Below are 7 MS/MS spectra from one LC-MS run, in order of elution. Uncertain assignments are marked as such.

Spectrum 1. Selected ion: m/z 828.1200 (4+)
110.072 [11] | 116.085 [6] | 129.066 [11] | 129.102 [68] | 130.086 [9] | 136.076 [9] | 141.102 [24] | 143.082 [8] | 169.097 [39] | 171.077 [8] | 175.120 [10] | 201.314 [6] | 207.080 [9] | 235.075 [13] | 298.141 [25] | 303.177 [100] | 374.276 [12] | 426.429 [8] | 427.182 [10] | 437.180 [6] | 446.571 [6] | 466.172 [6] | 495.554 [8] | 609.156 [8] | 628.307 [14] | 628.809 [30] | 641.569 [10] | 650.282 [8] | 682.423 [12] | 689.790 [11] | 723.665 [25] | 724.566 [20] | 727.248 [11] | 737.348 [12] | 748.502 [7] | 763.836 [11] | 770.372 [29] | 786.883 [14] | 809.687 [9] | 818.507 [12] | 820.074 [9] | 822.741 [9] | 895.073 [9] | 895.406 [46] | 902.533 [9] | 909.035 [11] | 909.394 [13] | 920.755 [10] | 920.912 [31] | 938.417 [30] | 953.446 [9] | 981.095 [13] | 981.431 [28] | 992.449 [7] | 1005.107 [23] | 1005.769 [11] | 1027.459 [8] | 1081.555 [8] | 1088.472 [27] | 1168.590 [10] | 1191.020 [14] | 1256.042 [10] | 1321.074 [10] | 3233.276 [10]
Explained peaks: 129.066 b2; 175.120 y1; 298.141 PAE internal; 303.177 y2; 427.182 PAEE internal; 628.307 y11(2+); 809.687 y22(3+); 895.406 y25(3+); 938.417 y26(3+); 981.431 y27(3+); 1005.107 y28(3+)
Peptide: AGAPAEEGAEAADN[Deamidated]QREEAADNQRAEAPADQR 0.30; or AGAPAEEGAEAADNQ[Deamidated]REEAADNQRAEAPADQR 0.20; or AGAPAEEGAEAADNQREEAADN[Deamidated]QRAEAPADQR 0.15; or AGAPAEEGAEAADNQREEAADNQ[Deamidated]RAEAPADQR 0.15
Same sequence; the site is what is uncertain.
Species: Homo sapiens
Neutral mass: 3308.451 Da

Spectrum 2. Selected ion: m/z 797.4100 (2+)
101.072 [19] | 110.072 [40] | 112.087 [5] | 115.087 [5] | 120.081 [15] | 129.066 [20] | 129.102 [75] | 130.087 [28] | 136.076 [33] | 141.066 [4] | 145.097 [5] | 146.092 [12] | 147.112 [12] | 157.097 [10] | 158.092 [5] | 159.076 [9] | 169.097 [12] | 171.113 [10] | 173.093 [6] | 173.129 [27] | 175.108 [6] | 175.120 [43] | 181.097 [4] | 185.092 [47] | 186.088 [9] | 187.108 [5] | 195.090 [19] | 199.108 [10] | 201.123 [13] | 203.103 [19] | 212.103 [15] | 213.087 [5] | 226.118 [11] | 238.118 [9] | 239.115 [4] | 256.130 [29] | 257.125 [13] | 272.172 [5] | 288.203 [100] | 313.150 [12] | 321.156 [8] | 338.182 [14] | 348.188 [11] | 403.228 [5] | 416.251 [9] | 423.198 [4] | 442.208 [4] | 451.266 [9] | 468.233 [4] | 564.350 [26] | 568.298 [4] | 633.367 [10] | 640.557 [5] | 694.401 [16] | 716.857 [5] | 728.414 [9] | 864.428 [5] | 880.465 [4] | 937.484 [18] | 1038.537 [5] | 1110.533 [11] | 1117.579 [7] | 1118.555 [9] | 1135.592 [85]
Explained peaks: 101.072 imm(Q); 112.087 imm(R-NH3); 129.066 AG internal; 136.076 imm(Y); 141.066 TG-H2O internal; 145.097 TA-CO internal; 158.092 y1-NH3; 159.076 TG internal; 171.113 PT-CO internal; 173.093 TA internal; 175.108 a2; 175.120 y1; 181.097 PT-H2O internal; 185.092 b2-H2O; 186.088 GQ internal; 199.108 PT internal; 203.103 b2; 226.118 QP internal; 256.130 b3-H2O; 257.125 AGQ internal; 288.203 y2; 313.150 b4-H2O; 403.228 y3; 442.208 PTGW internal; 568.298 y9(2+); 880.465 y6; 937.484 y7; 1038.537 y8; 1117.579 y9-H2O; 1118.555 y9-NH3; 1135.592 y9
Peptide: TTAGQPTGWYKDLR 0.90
Species: Homo sapiens
Neutral mass: 1592.805 Da

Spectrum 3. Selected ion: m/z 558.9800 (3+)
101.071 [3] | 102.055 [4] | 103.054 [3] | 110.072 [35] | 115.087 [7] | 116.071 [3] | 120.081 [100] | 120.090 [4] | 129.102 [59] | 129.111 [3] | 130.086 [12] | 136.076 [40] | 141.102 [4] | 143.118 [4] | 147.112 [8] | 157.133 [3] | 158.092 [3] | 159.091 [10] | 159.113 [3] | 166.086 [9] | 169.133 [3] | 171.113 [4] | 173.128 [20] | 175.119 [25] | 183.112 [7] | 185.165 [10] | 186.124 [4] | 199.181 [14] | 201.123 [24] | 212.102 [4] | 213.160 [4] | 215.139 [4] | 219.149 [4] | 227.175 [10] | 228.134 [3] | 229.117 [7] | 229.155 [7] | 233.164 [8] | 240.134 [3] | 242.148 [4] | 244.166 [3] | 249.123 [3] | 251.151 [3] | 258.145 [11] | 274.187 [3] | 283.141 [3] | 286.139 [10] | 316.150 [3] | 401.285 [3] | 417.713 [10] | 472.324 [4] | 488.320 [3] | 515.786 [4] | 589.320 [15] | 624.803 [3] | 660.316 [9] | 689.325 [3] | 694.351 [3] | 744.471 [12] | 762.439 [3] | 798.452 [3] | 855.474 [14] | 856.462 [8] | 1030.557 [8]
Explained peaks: 120.081 imm(F); 158.092 y1-NH3; 175.119 y1; 258.145 a3; 274.187 y2; 286.139 b3; 488.320 y4; 515.786 y10(2+); 589.320 y11(2+); 744.471 y7; 1030.557 y10
Peptide: N[Deamidated]GLVLFGNDGKALTVR 0.90
Species: Homo sapiens
Neutral mass: 1673.918 Da

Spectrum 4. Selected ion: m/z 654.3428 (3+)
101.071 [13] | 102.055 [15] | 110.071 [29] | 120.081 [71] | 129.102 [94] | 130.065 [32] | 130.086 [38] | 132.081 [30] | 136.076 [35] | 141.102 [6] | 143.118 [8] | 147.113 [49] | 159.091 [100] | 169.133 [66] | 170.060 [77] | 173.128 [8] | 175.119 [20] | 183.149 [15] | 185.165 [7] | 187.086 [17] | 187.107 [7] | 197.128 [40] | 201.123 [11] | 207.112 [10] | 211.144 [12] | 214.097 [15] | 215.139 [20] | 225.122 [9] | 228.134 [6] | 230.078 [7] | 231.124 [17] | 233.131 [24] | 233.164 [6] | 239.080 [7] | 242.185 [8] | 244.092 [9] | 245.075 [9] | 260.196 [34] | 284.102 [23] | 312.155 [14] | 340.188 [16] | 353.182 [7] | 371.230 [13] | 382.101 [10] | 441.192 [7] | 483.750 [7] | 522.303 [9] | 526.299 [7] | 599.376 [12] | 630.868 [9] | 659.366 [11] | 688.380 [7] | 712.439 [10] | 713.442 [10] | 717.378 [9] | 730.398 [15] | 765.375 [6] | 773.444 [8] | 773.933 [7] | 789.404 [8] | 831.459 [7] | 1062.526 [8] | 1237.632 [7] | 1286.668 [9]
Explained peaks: 101.071 imm(Q); 102.055 imm(E); 129.102 y1-H2O; 130.086 y1-NH3; 136.076 imm(Y); 147.113 y1; 159.091 imm(W); 242.185 y2-H2O; 260.196 y2; 284.102 b2-NH3; 340.188 PLE internal; 371.230 y3-H2O; 599.376 y5; 630.868 y10(2+); 688.380 y11(2+)
Peptide: WNDGLDQYRLTPLELK 0.90
Species: Homo sapiens
Neutral mass: 1960.007 Da

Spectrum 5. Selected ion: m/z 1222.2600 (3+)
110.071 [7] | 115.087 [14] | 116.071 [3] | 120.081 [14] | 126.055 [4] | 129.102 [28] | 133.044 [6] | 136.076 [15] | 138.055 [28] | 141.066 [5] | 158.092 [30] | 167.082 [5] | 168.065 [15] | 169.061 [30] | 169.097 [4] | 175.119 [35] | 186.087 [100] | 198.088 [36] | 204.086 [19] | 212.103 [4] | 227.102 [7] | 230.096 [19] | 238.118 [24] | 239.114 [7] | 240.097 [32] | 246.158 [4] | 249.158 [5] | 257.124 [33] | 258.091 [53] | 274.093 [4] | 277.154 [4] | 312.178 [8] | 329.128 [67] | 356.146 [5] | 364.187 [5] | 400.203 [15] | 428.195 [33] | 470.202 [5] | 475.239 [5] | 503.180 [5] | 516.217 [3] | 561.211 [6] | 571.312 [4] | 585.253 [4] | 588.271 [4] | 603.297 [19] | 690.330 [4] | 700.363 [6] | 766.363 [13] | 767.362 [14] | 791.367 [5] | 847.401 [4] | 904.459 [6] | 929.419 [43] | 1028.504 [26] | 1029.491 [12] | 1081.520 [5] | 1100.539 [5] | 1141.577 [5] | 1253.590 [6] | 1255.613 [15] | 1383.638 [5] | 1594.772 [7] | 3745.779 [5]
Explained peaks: 110.071 imm(H); 120.081 imm(F); 133.044 imm(C(cam)); 136.076 imm(Y); 158.092 a2; 169.061 b2-NH3; 169.097 AP internal; 175.119 y1; 186.087 b2; 230.096 PC[Carbamidomethyl]-CO internal; 239.114 b3-H2O; 240.097 b3-NH3; 249.158 YL-CO internal; 257.124 b3; 258.091 PC[Carbamidomethyl] internal; 277.154 YL internal; 312.178 y2; 329.128 APC[Carbamidomethyl] internal; 364.187 SYL internal; 428.195 PC[Carbamidomethyl]AV internal; 475.239 y3; 585.253 b6; 603.297 y4; 766.363 y5; 929.419 y6; 1028.504 y7; 1029.491 b10-H2O; 1141.577 y8; 1253.590 b22-H2O(2+); 1255.613 y9; 1594.772 y12-CH4SO
Peptide: NAAPC[Carbamidomethyl]AVSYLLFDQNDKVM[Oxidation]QQNLVYYQYHR 0.90
Species: Homo sapiens
Neutral mass: 3663.758 Da

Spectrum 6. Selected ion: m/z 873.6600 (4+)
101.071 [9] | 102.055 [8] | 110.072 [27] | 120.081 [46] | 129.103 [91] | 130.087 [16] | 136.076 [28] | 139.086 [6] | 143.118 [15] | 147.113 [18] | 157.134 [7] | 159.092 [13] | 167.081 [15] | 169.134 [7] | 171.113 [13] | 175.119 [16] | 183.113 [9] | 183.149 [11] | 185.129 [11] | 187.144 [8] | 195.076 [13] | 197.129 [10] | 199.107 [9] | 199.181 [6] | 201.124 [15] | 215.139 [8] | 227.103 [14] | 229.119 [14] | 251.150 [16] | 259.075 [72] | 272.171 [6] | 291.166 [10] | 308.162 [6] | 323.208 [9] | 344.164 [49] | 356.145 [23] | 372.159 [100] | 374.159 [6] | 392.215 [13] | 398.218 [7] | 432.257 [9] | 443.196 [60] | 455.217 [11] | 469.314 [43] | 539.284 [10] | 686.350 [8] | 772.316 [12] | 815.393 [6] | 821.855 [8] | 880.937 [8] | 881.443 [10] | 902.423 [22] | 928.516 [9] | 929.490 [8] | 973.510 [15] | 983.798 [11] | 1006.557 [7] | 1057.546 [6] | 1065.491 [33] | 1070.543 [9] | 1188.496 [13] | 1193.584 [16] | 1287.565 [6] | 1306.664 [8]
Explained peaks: 101.071 a1; 102.055 imm(E); 110.072 imm(H); 120.081 imm(F); 129.103 y1-H2O; 130.087 y1-NH3; 136.076 imm(Y); 147.113 y1; 291.166 y3; 356.145 EPE internal; 392.215 y4; 455.217 PEEV internal; 539.284 y5; 686.350 y6; 815.393 y7; 880.937 y15(2+); 881.443 y15(2+) 13C; 902.423 y8; 983.798 y25(3+); 1065.491 y9; 1070.543 y18(2+); 1193.584 y10; 1306.664 y11
Peptide: QMIAVADEN[Deamidated]QNHHLEPEEVLKYSEFFTGSK 0.30; or QMIAVADENQN[Deamidated]HHLEPEEVLKYSEFFTGSK 0.25; or QMIAVADENQ[Deamidated]NHHLEPEEVLKYSEFFTGSK 0.15; or QMIAVADENQNHHLEPEEVLKYSEFFTGSK as its M+1 isotope 0.10
Neutral mass: 3490.611 Da

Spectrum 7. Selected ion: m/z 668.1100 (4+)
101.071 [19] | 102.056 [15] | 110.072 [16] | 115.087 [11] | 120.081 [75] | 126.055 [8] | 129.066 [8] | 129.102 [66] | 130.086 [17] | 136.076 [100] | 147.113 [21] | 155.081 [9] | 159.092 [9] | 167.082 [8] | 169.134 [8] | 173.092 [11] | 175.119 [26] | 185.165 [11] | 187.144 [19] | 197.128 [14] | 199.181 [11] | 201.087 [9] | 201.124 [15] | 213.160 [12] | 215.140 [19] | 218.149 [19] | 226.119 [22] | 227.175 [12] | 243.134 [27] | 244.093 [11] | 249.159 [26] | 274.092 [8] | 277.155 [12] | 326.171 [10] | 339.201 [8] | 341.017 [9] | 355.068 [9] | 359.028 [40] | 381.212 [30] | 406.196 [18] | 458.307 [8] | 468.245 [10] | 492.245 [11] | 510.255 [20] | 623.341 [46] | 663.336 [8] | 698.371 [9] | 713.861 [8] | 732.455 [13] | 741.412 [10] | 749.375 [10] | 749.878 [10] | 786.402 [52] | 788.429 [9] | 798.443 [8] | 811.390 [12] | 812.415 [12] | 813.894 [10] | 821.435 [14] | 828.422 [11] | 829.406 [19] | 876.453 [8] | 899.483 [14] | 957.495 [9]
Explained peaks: 101.071 imm(Q); 102.056 a1; 129.102 y1-H2O; 130.086 y1-NH3; 136.076 imm(Y); 147.113 y1; 173.092 a2; 187.144 TI-CO internal; 197.128 TI-H2O internal; 199.181 LL-CO internal; 201.087 b2; 201.124 y2-NH3; 215.140 TI internal; 218.149 y2; 227.175 LL internal; 243.134 LE internal; 244.093 DQ internal; 249.159 LY-CO internal; 277.155 LY internal; 381.212 y3; 406.196 b7-H2O(2+); 492.245 y4-H2O; 510.255 y4; 623.341 y5; 698.371 b12-H2O(2+); 786.402 y6; 811.390 b7-H2O; 821.435 b14(2+); 829.406 b7; 876.453 b15-H2O(2+); 899.483 y7; 957.495 b8
Peptide: EALERTEKLLETIDQLYLEYAK as its M+1 isotope 0.90
Species: Homo sapiens
Neutral mass: 2668.411 Da (M+1 peak)

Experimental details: The sample was sourced from Homo sapiens. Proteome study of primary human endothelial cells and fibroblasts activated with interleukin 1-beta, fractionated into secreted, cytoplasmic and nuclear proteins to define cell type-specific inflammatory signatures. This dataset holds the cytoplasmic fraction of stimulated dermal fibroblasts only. Sample details: material: primary fibroblasts; treatment: interleukin 1-beta; extract: cytoplasmic fraction; method: Q Exactive, data-dependent, label-free. The digestion used trypsin. The experiment used HCD for fragmentation.